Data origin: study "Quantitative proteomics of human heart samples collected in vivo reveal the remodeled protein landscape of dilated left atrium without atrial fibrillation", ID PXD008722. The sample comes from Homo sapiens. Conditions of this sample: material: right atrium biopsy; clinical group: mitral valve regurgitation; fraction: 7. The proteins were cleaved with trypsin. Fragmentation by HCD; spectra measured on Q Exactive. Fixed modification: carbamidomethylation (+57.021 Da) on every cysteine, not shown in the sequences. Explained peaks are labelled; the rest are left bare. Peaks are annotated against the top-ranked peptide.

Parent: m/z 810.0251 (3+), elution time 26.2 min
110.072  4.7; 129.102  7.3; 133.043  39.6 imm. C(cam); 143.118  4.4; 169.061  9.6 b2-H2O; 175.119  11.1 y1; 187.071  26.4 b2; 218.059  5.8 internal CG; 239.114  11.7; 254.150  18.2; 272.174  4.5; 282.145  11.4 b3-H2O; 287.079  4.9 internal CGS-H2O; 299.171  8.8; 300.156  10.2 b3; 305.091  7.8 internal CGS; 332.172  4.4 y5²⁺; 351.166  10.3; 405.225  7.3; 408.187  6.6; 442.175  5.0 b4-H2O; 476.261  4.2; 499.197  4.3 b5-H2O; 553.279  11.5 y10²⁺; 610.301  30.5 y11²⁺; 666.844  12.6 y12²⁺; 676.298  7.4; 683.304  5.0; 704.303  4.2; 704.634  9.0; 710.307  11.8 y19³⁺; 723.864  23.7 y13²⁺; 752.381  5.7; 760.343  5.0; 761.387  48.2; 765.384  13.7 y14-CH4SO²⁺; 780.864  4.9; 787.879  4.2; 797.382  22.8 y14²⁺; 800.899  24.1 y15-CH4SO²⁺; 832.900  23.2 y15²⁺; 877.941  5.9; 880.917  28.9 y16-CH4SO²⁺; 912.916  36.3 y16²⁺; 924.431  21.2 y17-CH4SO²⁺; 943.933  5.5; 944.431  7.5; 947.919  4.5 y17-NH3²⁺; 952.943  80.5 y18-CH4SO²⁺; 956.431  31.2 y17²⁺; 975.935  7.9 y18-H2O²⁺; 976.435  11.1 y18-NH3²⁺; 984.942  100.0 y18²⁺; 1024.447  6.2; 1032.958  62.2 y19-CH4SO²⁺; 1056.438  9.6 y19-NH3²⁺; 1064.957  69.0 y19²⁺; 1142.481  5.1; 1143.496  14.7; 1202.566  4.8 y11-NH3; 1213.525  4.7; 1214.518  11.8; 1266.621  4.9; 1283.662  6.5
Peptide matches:
1. EGICGSCAM(+15.99)NINGGNTLACTRR (confident, 99%)
Modified residues: oxidation on M9
Formula: C92H158N34O35S4
Error: +0.9 ppm
Neutral mass: 2427.053 Da